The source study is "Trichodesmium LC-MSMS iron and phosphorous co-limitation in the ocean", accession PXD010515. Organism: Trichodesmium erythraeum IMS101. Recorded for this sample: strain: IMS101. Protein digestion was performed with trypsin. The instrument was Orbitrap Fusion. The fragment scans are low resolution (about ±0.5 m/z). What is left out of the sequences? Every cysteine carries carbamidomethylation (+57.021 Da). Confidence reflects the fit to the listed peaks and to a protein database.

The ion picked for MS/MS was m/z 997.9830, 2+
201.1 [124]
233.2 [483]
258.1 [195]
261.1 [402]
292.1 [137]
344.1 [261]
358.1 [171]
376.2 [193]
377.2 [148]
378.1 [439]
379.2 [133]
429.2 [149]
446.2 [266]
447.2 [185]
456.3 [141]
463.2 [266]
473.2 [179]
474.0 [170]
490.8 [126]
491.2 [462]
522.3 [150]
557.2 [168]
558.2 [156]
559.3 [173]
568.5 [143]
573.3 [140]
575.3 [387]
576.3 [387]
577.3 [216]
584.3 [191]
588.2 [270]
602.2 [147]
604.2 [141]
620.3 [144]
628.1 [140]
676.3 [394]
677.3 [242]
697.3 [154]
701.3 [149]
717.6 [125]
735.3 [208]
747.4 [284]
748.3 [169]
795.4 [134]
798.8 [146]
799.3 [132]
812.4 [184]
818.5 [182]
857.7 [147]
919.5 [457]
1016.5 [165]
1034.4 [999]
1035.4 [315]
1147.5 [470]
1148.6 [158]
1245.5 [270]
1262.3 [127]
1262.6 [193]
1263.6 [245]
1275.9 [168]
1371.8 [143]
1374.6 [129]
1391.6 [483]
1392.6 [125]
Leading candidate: IFDDLEDIDTAATEGNKK
Confidence in the match: almost certain
Modified residues: none
Calculated mass: 1993.9480 Da
Precursor mass error: +1.7 ppm
Intensity explained: 55%
Cleavages seen: 13 of 17
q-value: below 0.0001
Protein match: Photosystem II protein PsbQ (Tery_1794, Q114M1)
Protein positions: 106-123
Organism: Trichodesmium erythraeum
Precursor neutral mass: 1993.951 Da
Fragment ions:
446.2: y4
575.3: y5
676.3: y6
747.4: y7
818.5: y8
919.5: y9
1034.4: y10
1147.5: y11
1262.6: y12
1391.6: y13
261.1: b2
376.2: b3
491.2: b4
604.2: b5
557.2: y5-18
1016.5: y10-18
1374.6: y13-17
358.1: b3-18
473.2: b4-18
233.2: a2
463.2: a4
576.3: a5
748.3: y7 isotope
1035.4: y10 isotope
1148.6: y11 isotope
1392.6: y13 isotope